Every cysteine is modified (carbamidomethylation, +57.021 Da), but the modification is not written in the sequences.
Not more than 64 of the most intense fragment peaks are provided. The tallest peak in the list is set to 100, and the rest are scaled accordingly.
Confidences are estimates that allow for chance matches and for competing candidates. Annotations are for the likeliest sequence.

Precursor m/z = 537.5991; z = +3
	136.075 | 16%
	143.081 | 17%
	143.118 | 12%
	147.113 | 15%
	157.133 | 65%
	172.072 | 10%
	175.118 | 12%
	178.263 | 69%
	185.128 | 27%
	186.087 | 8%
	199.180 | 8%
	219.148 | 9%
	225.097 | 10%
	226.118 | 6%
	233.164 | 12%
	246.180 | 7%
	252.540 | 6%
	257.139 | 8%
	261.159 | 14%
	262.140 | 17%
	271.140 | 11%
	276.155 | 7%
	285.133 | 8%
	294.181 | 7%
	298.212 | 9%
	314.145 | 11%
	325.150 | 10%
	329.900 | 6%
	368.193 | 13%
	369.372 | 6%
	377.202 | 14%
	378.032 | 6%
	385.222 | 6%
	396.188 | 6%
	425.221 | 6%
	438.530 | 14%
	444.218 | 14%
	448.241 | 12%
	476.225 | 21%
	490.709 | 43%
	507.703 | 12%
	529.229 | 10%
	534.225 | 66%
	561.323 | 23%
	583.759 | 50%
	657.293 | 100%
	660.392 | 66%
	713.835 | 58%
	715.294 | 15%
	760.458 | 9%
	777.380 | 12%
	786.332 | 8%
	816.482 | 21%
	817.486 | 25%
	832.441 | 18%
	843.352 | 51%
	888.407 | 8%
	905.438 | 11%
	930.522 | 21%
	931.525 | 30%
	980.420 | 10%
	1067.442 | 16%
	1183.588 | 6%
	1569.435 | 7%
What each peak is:
mz,ion
175.12,y1
529.23,y4
715.29,y6
786.33,y7
843.35,y8
490.71,y9^2
1067.44,y10
534.23,y10^2
583.76,y11^2
657.29,y12^2
438.53,y12^3
713.84,y13^2
476.23,y13^3
185.13,b2
298.21,b3
157.13,a2
186.09,internal-GAG
225.10,internal-SH
233.16,internal-IF-28
261.16,internal-IF
Rank 1: ALIFVSHGAGEHCGR
Match confidence: almost certain, 99%
Chemical formula: C69H107N23O20S
Precursor mass error: -1.8 ppm
Cleavages seen: 10 of 14
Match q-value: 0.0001
Protein match: Monoglyceride lipase (MGLL, A0A2I3MCI5)
Location: 56-70
Neutral mass: 1609.775 Da
Stretches of unproven order: A1-L2, G10-E11, H12-G14
Likely interfering peptide: AANGVVLATEK [z=2] - b2 143.08, y1 147.11, y2 276.16, b4 314.15, y3 377.20, y4 448.24, y5 561.32, y6 660.39, y8 816.48, y9 930.52

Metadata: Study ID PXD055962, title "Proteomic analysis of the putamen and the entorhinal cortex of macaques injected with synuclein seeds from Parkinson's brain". Sample details: organism: Papio (baboon). The digesting enzyme was trypsin. Recorded with HCD fragmentation (instrument: Orbitrap Fusion Lumos).